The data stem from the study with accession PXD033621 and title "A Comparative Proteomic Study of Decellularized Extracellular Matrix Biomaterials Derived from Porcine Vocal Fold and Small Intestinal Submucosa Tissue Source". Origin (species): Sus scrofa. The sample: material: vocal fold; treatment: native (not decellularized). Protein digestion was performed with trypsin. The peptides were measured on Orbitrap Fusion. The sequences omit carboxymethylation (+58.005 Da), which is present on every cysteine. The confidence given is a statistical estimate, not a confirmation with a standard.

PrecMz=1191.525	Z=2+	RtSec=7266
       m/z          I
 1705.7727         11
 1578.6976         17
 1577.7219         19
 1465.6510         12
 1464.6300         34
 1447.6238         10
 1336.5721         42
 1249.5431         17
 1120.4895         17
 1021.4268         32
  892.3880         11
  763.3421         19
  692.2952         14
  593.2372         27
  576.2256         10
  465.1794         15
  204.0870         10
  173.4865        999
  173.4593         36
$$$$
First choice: MESDLTQLQSEVEEAVQECR
Posterior probability: 99%
Modified residues: only the fixed ones
Calculated monoisotopic mass: 2381.0363 Da
Share of listed intensity explained: 21%
Backbone bonds with an ion: 13 of 19
Observed mass: 2381.035 Da
Order taken from the database: M1-L5, E18-R20
Peak labels: 465.1794 is y3, 593.2372 is y4, 692.2952 is y5, 763.3421 is y6, 892.3880 is y7, 1021.4268 is y8, 1120.4895 is y9, 1249.5431 is y10, 1336.5721 is y11, 1464.6300 is y12, 1577.7219 is y13, 1705.7727 is y14, 576.2256 is b5, 1447.6238 is y12-NH3